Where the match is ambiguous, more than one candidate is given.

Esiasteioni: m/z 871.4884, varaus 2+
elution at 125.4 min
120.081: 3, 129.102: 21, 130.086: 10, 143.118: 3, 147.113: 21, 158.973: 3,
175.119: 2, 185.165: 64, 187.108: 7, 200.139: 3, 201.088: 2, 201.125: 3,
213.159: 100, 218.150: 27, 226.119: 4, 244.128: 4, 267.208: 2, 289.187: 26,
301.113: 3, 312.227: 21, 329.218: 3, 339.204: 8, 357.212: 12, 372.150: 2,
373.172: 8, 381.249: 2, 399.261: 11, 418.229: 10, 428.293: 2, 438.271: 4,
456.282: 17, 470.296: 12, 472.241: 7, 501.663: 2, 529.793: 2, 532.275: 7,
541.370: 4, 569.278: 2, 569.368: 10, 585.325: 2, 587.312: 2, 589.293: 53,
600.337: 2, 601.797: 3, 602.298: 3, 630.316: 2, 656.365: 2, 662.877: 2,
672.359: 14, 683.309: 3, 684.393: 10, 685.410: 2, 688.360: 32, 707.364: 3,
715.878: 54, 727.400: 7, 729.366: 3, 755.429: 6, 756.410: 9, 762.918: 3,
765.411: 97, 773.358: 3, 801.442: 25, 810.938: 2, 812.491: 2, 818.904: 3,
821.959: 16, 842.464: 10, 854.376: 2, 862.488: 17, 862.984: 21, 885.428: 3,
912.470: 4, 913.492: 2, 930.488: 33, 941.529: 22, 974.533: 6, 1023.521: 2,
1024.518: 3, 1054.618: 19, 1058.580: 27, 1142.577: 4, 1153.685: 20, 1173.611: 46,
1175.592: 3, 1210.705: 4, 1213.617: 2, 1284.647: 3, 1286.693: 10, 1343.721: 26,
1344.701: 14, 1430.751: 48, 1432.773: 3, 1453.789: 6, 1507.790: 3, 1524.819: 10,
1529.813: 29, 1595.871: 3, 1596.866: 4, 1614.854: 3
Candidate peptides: {"VIVSGIDKELVGNEAAK": "near certain"}
PTMs: none
Monoisotopic mass: 1740.9622 Da
Mass error: +0.0 ppm
Explained intensity: 89%
Backbone bonds with an ion: 16 of 16
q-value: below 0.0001
Measured neutral mass: 1740.962 Da
Assignments:
mz,ion
129.102,y1-H2O
130.086,y1-NH3
147.113,y1
185.165,a2
187.108,int VS
200.139,y2-H2O
201.088,int EA
201.125,y2-NH3
213.159,b2
218.150,y2
244.128,int DK
289.187,y3
301.113,int GNE
312.227,b3
357.212,int IDK
372.150,int GNEA
373.172,int DKE
381.249,b4-H2O
399.261,b4
418.229,y4
438.271,b5-H2O
456.282,b5
470.296,int KELV
529.793,y10++
532.275,y5
541.370,a6
569.368,b6
587.312,y11++
589.293,y6
662.877,b13++
672.359,y13++
684.393,b7
688.360,y7
707.364,y14-NH3++
715.878,y14++
727.400,b14++
756.410,y15-H2O++
762.918,b15++
765.411,y15++
801.442,y8
812.491,b8
821.959,y16++
862.488,p-H2O++
862.984,p-NH3++
912.470,y9-H2O
930.488,y9
941.529,b9
1054.618,b10
1058.580,y10
1153.685,b11
1173.611,y11
1210.705,b12
1286.693,y12
1343.721,y13
1430.751,y14
1453.789,b14
1507.790,b15-NH3
1524.819,b15
1529.813,y15
1595.871,b16
1596.866,b16 M+1

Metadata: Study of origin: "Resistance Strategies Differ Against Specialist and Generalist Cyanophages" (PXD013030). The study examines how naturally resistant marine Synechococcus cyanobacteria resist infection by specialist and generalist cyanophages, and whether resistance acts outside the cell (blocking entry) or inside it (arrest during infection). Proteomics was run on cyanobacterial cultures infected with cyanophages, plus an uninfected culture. The sample: organism: Synechococcus; treatment: cyanophage infection. The digest was prepared with trypsin. For these measurements the instrument was Q Exactive and fragmentation was done by HCD.